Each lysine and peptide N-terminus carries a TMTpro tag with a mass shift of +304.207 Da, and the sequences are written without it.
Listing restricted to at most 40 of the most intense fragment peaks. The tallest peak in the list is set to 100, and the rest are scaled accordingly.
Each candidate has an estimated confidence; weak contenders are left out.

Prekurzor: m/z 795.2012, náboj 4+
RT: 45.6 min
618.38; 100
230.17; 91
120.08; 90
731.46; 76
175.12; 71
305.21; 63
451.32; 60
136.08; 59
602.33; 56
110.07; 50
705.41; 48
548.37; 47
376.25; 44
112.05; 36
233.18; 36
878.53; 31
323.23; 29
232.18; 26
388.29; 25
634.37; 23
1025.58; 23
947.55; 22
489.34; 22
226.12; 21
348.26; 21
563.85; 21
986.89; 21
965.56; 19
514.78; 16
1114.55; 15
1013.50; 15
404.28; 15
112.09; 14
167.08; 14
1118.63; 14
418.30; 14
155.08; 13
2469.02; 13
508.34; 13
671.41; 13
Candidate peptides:
- AIELFSVGQGPAKTM(ox)EEASKR | 90%
Modifications: oxidation on M15 | Calculated mass: 3176.7685 Da | Intensity explained: 43% | Bonds covered: 7 of 20 | Protein: Glycylpeptide N-tetradecanoyltransferase 1 (NMT1, P30419) | Residues: 95-115 | Precursor neutral mass: 3176.776 Da
Identified fragments:
R-NH3 immonium 112.09
F immonium 120.08
y1 175.12
internal-GPA 226.12
whole tag 305.21
a1 348.26
b1 376.25
b2 489.34
b3 618.38
b4 731.46
b5 878.53
b6-H2O 947.55
b6 965.56

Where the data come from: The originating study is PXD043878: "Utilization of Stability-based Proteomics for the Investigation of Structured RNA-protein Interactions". Sample origin: Homo sapiens. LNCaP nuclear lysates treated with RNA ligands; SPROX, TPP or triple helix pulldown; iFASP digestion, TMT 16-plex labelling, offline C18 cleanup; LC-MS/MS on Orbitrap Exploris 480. The proteins were cleaved with trypsin. Spectra were recorded on Orbitrap Exploris 480 using HCD fragmentation.